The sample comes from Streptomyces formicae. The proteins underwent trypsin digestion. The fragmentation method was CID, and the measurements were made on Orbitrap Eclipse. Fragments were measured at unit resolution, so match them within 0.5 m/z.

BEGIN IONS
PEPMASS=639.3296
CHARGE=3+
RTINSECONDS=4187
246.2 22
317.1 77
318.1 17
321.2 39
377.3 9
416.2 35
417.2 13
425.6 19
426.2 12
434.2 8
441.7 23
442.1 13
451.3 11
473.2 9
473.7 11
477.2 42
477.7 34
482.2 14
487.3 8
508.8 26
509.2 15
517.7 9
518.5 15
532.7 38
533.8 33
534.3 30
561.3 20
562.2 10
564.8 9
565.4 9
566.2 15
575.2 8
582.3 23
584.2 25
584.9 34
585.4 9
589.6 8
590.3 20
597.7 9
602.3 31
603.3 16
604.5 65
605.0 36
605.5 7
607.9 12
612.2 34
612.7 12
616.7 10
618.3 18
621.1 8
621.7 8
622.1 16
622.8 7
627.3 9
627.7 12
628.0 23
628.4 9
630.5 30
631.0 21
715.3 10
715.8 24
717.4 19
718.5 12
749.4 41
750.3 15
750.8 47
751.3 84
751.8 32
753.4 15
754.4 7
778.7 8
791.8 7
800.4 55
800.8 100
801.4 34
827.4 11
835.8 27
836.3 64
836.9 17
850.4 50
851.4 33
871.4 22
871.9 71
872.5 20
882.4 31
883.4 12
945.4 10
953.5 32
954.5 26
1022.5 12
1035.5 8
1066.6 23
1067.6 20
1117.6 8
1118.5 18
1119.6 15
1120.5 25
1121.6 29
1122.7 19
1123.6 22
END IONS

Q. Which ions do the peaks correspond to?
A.
246.2 → y2
317.1 → y3
416.2 → y4
487.3 → y5
602.3 → y6
749.4 → y7
850.4 → y8
425.6 → y8^2+
482.2 → y9^2+
517.7 → y10^2+
582.3 → y11^2+
434.2 → b1
590.3 → b3
753.4 → b4
882.4 → b5
953.5 → b6
1066.6 → b7
715.3 → b10^2+
751.3 → b11^2+
800.8 → b12^2+
836.3 → b13^2+
871.9 → b14^2+
584.2 → b8^2+ or y6-H2O
417.2 → y4 M+1
603.3 → y6 M+1
750.3 → y7 M+1
754.4 → b4 M+1
851.4 → y8 M+1
883.4 → b5 M+1
1067.6 → b7 M+1

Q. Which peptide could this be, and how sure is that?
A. (tmtpro)-EVGYEALTM(ox)DAVAAR
Estimated confidence: 99%

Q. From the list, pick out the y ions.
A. y2, y3, y4, y5, y6, y7, y8, y9, y10 and y11.